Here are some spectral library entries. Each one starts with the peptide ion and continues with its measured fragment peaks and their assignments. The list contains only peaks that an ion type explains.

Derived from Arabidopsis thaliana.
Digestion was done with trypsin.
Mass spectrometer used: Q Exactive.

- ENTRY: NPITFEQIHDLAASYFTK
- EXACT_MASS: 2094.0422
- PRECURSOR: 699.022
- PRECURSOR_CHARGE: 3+
#mass/charge	RelativeIntensity	assignment
147.1126	65	y1
183.1492	84	internal PI-28
184.1087	13	a2
195.0762	52	b2-17
211.1440	25	internal PI
212.1037	39	b2
221.1282	77	internal TF-28
240.0972	28	internal EQ-18
248.1602	77	y2
249.1237	58	internal TF
253.0928	29	internal HD
258.1075	20	internal EQ
307.1762	12	b3-18
308.1588	90	b3-17
325.1865	62	b3
366.1770	31	internal IHD
395.2284	47	y3
405.1774	24	internal FEQ
506.2238	12	internal TFEQ
508.2504	15	y9(2+)
558.2948	6	y4
576.7930	36	y10(2+)
645.3261	48	y5
716.3605	58	y6
752.8686	24	y13-18(2+)
787.3967	27	y7
835.4095	5	y14(2+)
900.4800	33	y8
1015.5131	100	y9
1152.5715	98	y10
1195.5691	6	b10
1265.6486	5	y11
Posterior probability: 99%

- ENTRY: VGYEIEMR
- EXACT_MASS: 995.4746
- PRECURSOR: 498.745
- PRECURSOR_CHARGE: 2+
#mass/charge	RelativeIntensity	assignment
72.0814	67	imm. V
84.0451	12	imm. E-18
86.0969	100	imm. L/I
102.0553	4	imm. E
104.0530	1	imm. M
112.0872	2	imm. R-17
129.1021	20	a2
136.0757	65	imm. Y
157.0965	3	b2
158.0916	4	y1-17
175.1190	35	y1
289.1321	4	y2-17
306.1593	12	y2
435.1989	2	y3
548.2839	12	y4
677.3248	11	y5
840.3904	3	y6
897.4104	17	y7
Posterior probability: 99%